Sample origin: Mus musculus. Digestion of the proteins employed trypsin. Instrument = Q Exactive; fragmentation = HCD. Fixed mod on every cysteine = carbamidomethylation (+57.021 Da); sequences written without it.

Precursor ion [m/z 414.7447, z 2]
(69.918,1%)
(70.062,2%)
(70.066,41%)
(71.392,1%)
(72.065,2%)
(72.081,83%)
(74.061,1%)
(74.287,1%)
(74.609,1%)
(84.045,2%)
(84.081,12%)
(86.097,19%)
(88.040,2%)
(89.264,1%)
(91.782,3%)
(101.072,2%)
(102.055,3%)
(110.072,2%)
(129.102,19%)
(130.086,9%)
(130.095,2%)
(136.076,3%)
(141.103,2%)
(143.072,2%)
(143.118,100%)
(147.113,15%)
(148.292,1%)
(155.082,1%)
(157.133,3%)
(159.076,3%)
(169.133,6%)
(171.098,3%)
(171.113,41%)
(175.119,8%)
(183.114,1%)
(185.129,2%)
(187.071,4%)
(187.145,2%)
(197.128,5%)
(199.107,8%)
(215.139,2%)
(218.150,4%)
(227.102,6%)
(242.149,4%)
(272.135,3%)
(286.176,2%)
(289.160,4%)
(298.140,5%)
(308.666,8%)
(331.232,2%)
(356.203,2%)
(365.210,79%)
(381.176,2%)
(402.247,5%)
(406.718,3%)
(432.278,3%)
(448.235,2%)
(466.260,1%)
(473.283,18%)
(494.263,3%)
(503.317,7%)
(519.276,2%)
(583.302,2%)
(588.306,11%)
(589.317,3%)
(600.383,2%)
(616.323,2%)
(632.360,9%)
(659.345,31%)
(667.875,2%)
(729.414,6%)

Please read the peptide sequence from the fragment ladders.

Given a precursor m/z of 414.7447 and a charge of 2+, the neutral mass equals 827.475 Da.

The y ladder begins at 19.018 (water plus a proton) and is read from the C-terminus:
y1 147.113: +128.095 = K
y2 218.150: +71.037 = A
y3 331.232: +113.082 = L/I
y4 432.278: +101.046 = T
y5 503.317: +71.039 = A
y6 632.360: +129.043 = E
y7 729.414: +97.054 = P
Beyond the last y ion, up to the whole peptide (MH+): 99.07 = V

Match: VPEATLAK, calculated mass 827.475 Da. The masses do not tell L from I, so that choice is not read from the ladders.

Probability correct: 99%
Identified fragments: 72.08 = imm V; 365.21 = y7++; 70.07 = imm P; 129.10 = y1-H2O; 86.10 = imm L/I; 147.11 = y1; 84.08 = imm K-NH3; 632.36 = y6; 130.09 = y1-NH3; 199.11 = internal PE-CO; 503.32 = y5; 227.10 = internal PE; 729.41 = y7; 169.13 = a2; 197.13 = b2; 298.14 = internal PEA; 218.15 = y2; 102.06 = imm E; 157.13 = internal LA-CO; 432.28 = y4; 215.14 = internal TL; 187.15 = internal TL-CO; 84.05 = imm E-H2O; 331.23 = y3; 185.13 = internal LA; 356.20 = y7-H2O++; 286.18 = internal ATL; 74.06 = imm T
Likely co-fragmented peptide: AVADALNR, 2+, precursor 415.23. Ions: 171.11 = b2; 175.12 = y1; 242.15 = b3; 289.16 = y2; 402.25 = y3; 473.28 = y4; 588.31 = y5; 659.35 = y6